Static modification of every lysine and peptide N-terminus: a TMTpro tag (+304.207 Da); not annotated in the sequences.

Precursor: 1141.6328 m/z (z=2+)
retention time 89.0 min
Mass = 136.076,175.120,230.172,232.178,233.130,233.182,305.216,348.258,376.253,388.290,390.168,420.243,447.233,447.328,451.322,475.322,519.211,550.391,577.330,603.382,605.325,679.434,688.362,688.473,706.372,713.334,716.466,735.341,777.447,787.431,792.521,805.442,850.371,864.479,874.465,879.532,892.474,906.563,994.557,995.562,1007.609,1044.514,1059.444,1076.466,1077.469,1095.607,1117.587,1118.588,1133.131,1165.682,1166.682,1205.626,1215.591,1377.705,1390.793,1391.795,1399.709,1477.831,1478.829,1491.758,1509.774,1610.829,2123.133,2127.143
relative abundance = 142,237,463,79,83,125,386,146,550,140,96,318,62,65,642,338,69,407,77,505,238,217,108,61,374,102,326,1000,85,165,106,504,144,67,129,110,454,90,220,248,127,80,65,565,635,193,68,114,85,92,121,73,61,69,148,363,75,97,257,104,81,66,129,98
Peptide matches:
#1 DGQTVSPQSATNLEVK (firm, 99%)
Calculated mass: 2281.2411 Da
Precursor error: +4.4 ppm
Matched intensity: 37%
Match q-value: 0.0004
Organism: Mus musculus
Observed mass: 2281.251 Da
Residues the ladder does not order: G2-Q3, P7-Q8, S9-A10
Assignments:
451.322: y1
805.442: b5
892.474: b6
550.391: y2
305.216: whole tag
706.372: b4
420.243: b1
605.325: b3
679.434: y3
787.431: b5-18
1390.793: y10
874.465: b6-18
1007.609: y6
1166.682: y8 isotope
688.362: b4-18
792.521: y4
1477.831: y11
1165.682: y8
906.563: y5
777.447: a5
577.330: a3
1117.587: b8
864.479: a6
Probably co-isolated: AVQLYDTPYEEQATKPEDGGSSGQSR/3 at m/z 1141.25, with y1 175.120, y4 447.233, b2 475.322, b3 603.382, b4 716.466, y8 735.341, y9 850.371, b5 879.532, b6 994.557, y11 1076.466, b7 1095.607

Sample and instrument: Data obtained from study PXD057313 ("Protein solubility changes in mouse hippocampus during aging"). Derived from Mus musculus. Sample conditions: run type: fraction series; material: hippocampus; fraction: 34. The sample was digested using trypsin. How were the spectra acquired? On Orbitrap Exploris 480, using HCD.